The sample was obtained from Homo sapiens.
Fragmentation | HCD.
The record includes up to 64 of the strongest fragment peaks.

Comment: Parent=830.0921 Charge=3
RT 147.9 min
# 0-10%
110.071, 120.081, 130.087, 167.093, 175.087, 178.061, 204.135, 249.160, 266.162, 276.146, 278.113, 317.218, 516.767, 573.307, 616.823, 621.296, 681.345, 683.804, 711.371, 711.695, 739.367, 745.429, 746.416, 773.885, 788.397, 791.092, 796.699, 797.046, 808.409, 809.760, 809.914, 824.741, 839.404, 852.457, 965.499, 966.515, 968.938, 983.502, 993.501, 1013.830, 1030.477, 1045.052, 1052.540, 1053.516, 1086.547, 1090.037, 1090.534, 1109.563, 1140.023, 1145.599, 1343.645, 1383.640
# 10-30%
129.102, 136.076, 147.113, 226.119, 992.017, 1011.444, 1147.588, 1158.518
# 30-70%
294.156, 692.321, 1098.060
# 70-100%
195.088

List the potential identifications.
1. GHVPDQREIISFGSGYGGNSLLGK, firm, 99%

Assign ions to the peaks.
110.071 Imm-H | 120.081 Imm-F | 129.102 y1-H2O | 130.087 y1-NH3 | 136.076 Imm-Y | 147.113 y1 | 167.093 a2 | 195.088 b2 | 204.135 y2 | 266.162 a3 | 276.146 b3-H2O | 278.113 internal GYG | 294.156 b3 | 317.218 y3 | 516.767 b9++ | 573.307 b10++ | 616.823 b11++ | 681.345 b12-H2O++ | 745.429 y8 | 965.499 y10 | 983.502 y19-NH3++ | 992.017 y19++ | 1052.540 y11 | 1098.060 y21++ | 1109.563 y12 | 1145.599 b10 | 1147.588 y22++ | 1343.645 y14